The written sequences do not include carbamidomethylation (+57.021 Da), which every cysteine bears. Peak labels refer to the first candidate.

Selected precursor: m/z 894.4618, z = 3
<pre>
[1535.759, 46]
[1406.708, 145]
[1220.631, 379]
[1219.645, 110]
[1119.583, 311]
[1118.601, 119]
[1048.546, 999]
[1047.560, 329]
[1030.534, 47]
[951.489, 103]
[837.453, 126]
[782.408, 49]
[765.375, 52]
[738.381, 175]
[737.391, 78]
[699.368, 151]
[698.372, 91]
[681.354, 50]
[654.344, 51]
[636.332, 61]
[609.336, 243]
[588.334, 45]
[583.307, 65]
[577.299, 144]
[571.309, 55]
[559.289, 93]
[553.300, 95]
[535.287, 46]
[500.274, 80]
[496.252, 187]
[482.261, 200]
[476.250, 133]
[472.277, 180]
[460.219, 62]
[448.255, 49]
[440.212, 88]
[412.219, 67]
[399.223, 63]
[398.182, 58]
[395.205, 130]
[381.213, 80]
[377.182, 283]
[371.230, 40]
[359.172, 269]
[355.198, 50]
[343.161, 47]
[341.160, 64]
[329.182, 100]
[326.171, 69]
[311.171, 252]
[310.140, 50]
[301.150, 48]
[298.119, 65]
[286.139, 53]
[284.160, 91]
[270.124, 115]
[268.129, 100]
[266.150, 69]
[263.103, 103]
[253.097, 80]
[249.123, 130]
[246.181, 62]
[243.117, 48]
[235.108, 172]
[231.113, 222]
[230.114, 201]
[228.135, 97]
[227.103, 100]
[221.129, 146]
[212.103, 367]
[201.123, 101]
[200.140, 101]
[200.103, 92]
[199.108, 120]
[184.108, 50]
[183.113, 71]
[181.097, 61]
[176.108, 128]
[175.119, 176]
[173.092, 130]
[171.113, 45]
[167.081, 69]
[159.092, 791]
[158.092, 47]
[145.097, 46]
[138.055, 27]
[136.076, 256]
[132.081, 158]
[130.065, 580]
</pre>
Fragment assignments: {"1048.546": "y(9)", "159.092": "immonium W", "1220.631": "y(11)", "212.103": "internal PN", "1119.583": "y(10)", "377.182": "b(3)", "359.172": "b(3)-H2O", "136.076": "immonium Y", "311.171": "internal PNV", "609.336": "y(5)", "231.113": "b(2)-H2O", "230.114": "internal TQ", "496.252": "y(4)", "175.119": "y(1)", "738.381": "y(6)", "221.129": "a(2)", "1406.708": "y(12)", "577.299": "b(5)", "476.250": "b(4)", "395.205": "y(3)", "249.123": "b(2)", "173.092": "internal TA", "837.453": "y(7)", "199.108": "internal TP", "951.489": "y(8)", "201.123": "internal VT", "200.140": "internal QV-CO", "268.129": "internal PTS-H2O", "329.182": "internal TQV", "228.135": "internal QV", "553.300": "internal PNVQ(+0.98)L", "559.289": "b(5)-H2O", "200.103": "internal AQ", "440.212": "internal PNVQ(+0.98)", "500.274": "internal PTSLT", "183.113": "internal VT-H2O", "399.223": "internal VTPT", "181.097": "internal TP-H2O", "571.309": "internal PTSLTA", "286.139": "internal PTS", "654.344": "internal PNVQ(+0.98)LT", "184.108": "internal PN-CO", "448.255": "a(4)", "301.150": "internal TAQ", "158.092": "y(1)-NH3", "343.161": "internal NVQ(+0.98)", "1030.534": "y(9)-H2O", "145.097": "internal TA-CO", "171.113": "internal TP-CO"}
Peptide call: FTQVTPTSLTAQWTAPNVQ(+0.98)LTGYR [fairly high, 95%]
Molecular formula: C121H185N31O38 | Monoisotopic mass: 2680.3497 Da | Precursor error: +5.2 ppm | Intensity explained: 66% | Protein: Fibronectin (FN1, Q28377) | Observed mass: 2680.364 Da | Order not shown by the fragments: F1-T2, P6-Q12, G22-Y23

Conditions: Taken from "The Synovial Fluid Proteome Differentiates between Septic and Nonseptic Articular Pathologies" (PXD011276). Taxon: Equus caballus. Conditions of this sample: material: synovial fluid; health: osteoarthritis; extract: ProteoMiner low-abundance protein enrichment, on-bead tryptic digest. Proteolysis was carried out with trypsin. The instrument was Q Exactive.